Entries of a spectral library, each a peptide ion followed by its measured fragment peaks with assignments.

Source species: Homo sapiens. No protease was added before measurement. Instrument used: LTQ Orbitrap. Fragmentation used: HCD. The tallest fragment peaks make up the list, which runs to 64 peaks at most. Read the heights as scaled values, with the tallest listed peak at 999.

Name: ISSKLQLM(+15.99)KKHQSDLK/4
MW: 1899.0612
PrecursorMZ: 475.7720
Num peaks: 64
129.10 532 y1-H2O
130.09 84 y1-NH3
147.08 33
147.11 159 y1
149.04 33
167.05 33
173.13 80 a2
201.12 56 b2
216.13 61
221.08 94
225.04 45
239.09 142
242.19 42 y2-H2O
260.20 499 y2
295.10 188
299.06 88
313.11 34
317.79 85
335.80 115
362.79 69
364.19 34 y6++
369.12 235
373.80 35
380.80 42
381.79 999
398.24 39 b4-H2O
399.80 863
403.79 34
411.75 117
411.81 71
416.25 67 b4
429.77 430
434.80 50
447.78 38
452.81 98
457.74 34
516.98 32
538.31 51 y13+++
545.99 35
547.63 33 b14+++
547.96 45 b14+++ 13C
567.32 125 y14+++
575.00 220
590.32 64
596.33 550 y15+++
622.34 50 y10++
645.37 35
645.86 46
654.37 33 y11-CH4SO++
657.39 32 b6
677.37 60 y11-H2O++
677.86 84 y11-NH3++
686.37 78 y11++
688.88 54
710.92 104 y12-CH4SO++
720.88 80
727.37 103 y6
732.40 141
742.91 191 y12++
755.39 33
755.89 54
764.40 315
806.96 64 y13++
820.94 48 b14++
Match confidence: very strong

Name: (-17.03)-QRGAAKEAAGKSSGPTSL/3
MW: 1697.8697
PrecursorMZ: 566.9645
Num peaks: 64
110.07 265
120.08 135
129.10 999
132.10 301 y1
136.08 222
173.13 117
201.12 99 y2-H2O
219.13 586 y2
226.12 95
231.12 104
266.16 147
294.18 106
318.79 101
353.68 257 b7-H2O++
362.69 270 b7++
364.21 130
398.21 278 b8++
439.24 106 a5
454.72 98
467.23 404 b5
472.73 454
475.57 122
478.92 101
484.26 230
484.92 148
488.25 271
494.25 174
494.58 404
508.26 146
511.26 262
517.26 373
518.88 100
523.26 236
549.27 100
551.79 117
554.96 130
555.29 183
555.61 108
558.29 123
560.96 204 precursor-H2O+++
561.29 234 y6
595.33 389 b6
596.65 100
604.32 102
641.83 354 b14++
642.32 382 b14++ 13C
648.82 118
652.37 101
658.05 137
677.32 122
718.86 124
724.37 156 b7
726.88 112
731.87 221 b16-H2O++
732.37 223 b16-H2O++ 13C
740.88 433 b16++
741.37 748 b16++ 13C
775.38 177 b17-H2O++
784.39 244 b17++
797.91 102
833.43 224 y9
904.47 209 y10
973.44 130
975.51 192 y11
Match confidence: very strong

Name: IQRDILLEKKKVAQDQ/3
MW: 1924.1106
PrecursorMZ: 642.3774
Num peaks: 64
129.10 788
130.05 403 y1-NH3
147.08 796 y1
200.10 82 AQ internal
240.13 147
244.09 161 y2-H2O
245.08 164 y2-NH3
257.20 84 KK internal
262.10 592 y2
299.69 105
356.23 163
464.26 109 y8-NH3++
472.78 184 y8++
496.71 82
498.67 199
502.70 111
513.28 324 b4
520.69 83
549.67 108
555.34 213
568.64 122
570.66 316
588.01 273
593.69 999
597.64 100
599.36 148
599.69 266
614.63 98
619.39 142 b10++
619.88 194 b10++ 13C
625.36 114
626.36 416 b5
627.60 86
630.70 152
631.03 198
636.37 306 precursor-H2O+++
636.70 937 precursor-NH3+++
670.39 103
683.43 181 b11++
688.36 221 y6
711.45 92 a6
723.96 153 b12-H2O++
724.46 172 b12-H2O++ 13C
732.96 336 b12++
739.44 916 b6
768.48 309 b13++
768.98 348 b13++ 13C
777.00 83
798.48 86
799.43 78 y7-NH3
816.45 405 y7
824.00 161 b14-NH3++
832.51 590 b14++
852.53 486 b7
881.51 167 b15-NH3++
890.02 787 b15++
899.03 113
927.53 140 y8-NH3
944.55 193 y8
953.57 90 a8
981.57 798 b8
1073.59 146 y9
1109.66 275 b9
1186.67 84 y10
Match confidence: very strong